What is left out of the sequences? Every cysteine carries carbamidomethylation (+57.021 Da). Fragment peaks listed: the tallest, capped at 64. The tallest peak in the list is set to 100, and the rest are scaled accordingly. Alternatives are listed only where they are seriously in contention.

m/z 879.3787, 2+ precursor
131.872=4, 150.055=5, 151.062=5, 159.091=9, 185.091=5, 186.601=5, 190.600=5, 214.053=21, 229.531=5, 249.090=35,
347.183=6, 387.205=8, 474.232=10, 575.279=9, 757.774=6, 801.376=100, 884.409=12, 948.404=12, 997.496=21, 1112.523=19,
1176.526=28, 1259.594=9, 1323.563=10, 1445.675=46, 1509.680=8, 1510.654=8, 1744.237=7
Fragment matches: 159.091 -> imm. W; 185.091 -> b2-CH4SO; 249.090 -> b2; 387.205 -> y3; 474.232 -> y4; 575.279 -> y5; 801.376 -> y7; 884.409 -> y8-CH4SO; 948.404 -> y8; 997.496 -> y9-CH4SO; 1112.523 -> y10-CH4SO; 1176.526 -> y10; 1259.594 -> y11-CH4SO; 1323.563 -> y11; 1445.675 -> y12-CH4SO; 1509.680 -> y12
Candidate: TM[Oxidation]WFDLM[Oxidation]PETSPRD (firm, 99%)
Modifications: oxidation on M2 and oxidation on M7
Error: -0.5 ppm
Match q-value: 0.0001
Protein: Extended synaptotagmin-2-A isoform X1 (LOC113492714, A0A7E5VCV0)
Position in protein: 808-821
Species: Trichoplusia ni
Measured neutral mass: 1756.743 Da

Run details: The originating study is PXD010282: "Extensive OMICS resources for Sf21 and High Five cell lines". Organisms in this study: Spodoptera frugiperda and Trichoplusia ni. Proteins were cut into peptides with trypsin. Note that fragments of known charge are reported as if singly charged.